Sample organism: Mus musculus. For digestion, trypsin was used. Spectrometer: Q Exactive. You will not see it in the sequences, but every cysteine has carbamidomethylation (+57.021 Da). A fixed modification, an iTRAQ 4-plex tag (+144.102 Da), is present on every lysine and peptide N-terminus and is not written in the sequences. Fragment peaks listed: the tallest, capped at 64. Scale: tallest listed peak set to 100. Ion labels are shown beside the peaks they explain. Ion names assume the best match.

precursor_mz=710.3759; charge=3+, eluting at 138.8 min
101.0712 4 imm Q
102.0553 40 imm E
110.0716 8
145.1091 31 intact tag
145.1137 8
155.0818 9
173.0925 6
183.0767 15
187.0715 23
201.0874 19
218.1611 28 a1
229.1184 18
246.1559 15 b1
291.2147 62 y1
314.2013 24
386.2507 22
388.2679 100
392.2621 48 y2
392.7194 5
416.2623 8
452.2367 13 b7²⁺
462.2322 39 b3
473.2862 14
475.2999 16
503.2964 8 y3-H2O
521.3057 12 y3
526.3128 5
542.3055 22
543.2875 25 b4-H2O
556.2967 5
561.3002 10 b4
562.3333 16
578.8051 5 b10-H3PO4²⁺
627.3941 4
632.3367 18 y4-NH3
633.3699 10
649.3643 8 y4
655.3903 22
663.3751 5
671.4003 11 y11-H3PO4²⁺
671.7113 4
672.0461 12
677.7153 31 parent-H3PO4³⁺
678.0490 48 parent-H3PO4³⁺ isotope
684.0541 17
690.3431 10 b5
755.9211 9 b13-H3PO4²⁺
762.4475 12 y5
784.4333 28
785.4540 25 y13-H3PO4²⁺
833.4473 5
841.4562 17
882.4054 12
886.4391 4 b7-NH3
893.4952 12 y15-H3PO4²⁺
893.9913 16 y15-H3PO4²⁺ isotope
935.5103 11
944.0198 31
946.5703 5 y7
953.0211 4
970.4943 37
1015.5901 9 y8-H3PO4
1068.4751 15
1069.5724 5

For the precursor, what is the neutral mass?
Computed: 2128.106 Da. Method: (m/z − 1.00728) × 3.

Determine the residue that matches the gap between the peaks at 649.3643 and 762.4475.
Between the peaks lies a gap of 113.0832, matching leucine or isoleucine (L/I), for which the residue mass is 113.0841.

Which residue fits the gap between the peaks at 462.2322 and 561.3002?
The spacing comes out at 99.0680. That corresponds to valine (V), residue mass 99.0684.

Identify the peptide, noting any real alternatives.
1. TTDVEGRLS(ph)ALLQETK [secure]

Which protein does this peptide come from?
General vesicular transport factor p115 (Uso1, Q9Z1Z0), residues 843 to 858.

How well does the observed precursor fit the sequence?
The m/z calculates to 710.3746, so the error is +1.8 ppm.

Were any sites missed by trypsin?
Missed after R7; count 1.

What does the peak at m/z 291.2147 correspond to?
m/z 291.2147 is labelled y1, which refers to the last residue (K), charge 1+.